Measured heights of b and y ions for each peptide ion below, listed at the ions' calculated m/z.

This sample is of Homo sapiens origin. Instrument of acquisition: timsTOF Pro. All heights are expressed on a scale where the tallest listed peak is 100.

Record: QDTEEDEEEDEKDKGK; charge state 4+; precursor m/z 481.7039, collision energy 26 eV
244.09 | 68 b2; 332.23 | 66 y3; 345.14 | 72 b3; 352.70 | 85 y6^2; 410.21 | 79 y7^2; 447.26 | 82 y4; 474.18 | 72 b4; 474.74 | 38 y8^2;
539.26 | 100 y9^2; 575.35 | 82 y5; 603.23 | 16 b5; 603.78 | 66 y10^2; 661.29 | 63 y11^2; 718.25 | 60 b6; 819.42 | 69 y7; 1077.51 | 15 y9

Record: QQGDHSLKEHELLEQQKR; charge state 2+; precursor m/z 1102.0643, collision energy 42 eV
303.21 | 92 y2; 429.17 | 92 b4; 431.27 | 73 y3; 559.33 | 100 y4; 566.23 | 27 b5; 914.54 | 25 y7; 1309.69 | 27 y10

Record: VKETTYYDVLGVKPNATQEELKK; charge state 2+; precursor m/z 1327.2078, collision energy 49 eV
275.21 | 100 y2; 388.29 | 20 y3; 517.33 | 69 y4; 559.31 | 83 b5; 722.37 | 98 b6; 774.44 | 81 y6; 946.52 | 70 y8; 1000.46 | 59 b8;
1099.53 | 44 b9; 1212.61 | 50 b10; 1269.64 | 52 b11

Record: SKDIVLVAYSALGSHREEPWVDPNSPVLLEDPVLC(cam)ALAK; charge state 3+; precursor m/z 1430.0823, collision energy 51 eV
402.27 | 38 y4; 543.31 | 75 b5; 656.40 | 51 b6; 675.39 | 33 y6; 755.47 | 89 b7; 826.50 | 100 b8; 871.51 | 16 y8; 918.50 | 32 y17^2;
976.01 | 66 y18^2; 978.51 | 80 b18^2; 986.53 | 32 y9; 989.57 | 29 b9; 1147.64 | 32 b11; 1167.11 | 13 y21^2; 1227.13 | 64 b22^2; 1260.72 | 17 b12;
1651.86 | 63 b30^2

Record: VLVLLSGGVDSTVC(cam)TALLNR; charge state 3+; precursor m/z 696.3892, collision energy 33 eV
213.16 | 48 b2; 289.16 | 28 y2; 312.23 | 21 b3; 402.25 | 64 y3; 424.23 | 42 y7^2; 425.31 | 45 b4; 473.76 | 61 y8^2; 515.33 | 69 y4;
538.40 | 48 b5; 586.37 | 28 y5; 625.43 | 54 b6; 682.45 | 43 b7; 687.41 | 29 y6; 739.47 | 18 b8; 775.39 | 43 y15^2; 831.93 | 11 y16^2;
847.45 | 100 y7; 938.00 | 42 y18^2; 946.51 | 32 y8; 953.57 | 9 b10; 1047.56 | 19 y9

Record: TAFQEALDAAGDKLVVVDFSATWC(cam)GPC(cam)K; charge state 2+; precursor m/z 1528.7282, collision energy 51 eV
404.20 | 46 y3; 461.22 | 23 y4; 621.25 | 100 y5; 807.33 | 55 y6; 876.41 | 96 b8; 947.45 | 43 b9; 1075.51 | 66 b11; 1530.78 | 61 b15

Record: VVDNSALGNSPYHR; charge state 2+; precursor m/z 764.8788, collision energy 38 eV
312.18 | 35 y2; 314.17 | 18 b3; 428.21 | 41 b4; 475.24 | 13 y3; 515.25 | 39 b5; 572.29 | 66 y4; 586.28 | 17 b6; 659.33 | 72 y5;
699.37 | 32 b7; 756.39 | 46 b8; 773.37 | 39 y6; 830.39 | 100 y7; 870.43 | 15 b9; 943.47 | 63 y8; 957.46 | 26 b10; 1014.51 | 16 y9;
1054.52 | 24 b11; 1101.54 | 6 y10; 1215.59 | 21 y11; 1330.61 | 25 y12

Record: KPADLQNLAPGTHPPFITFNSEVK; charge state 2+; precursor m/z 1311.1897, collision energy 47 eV
576.30 | 100 y5; 653.36 | 88 b6; 767.40 | 88 b7; 951.53 | 58 b9; 1206.65 | 60 b12; 1278.67 | 30 y11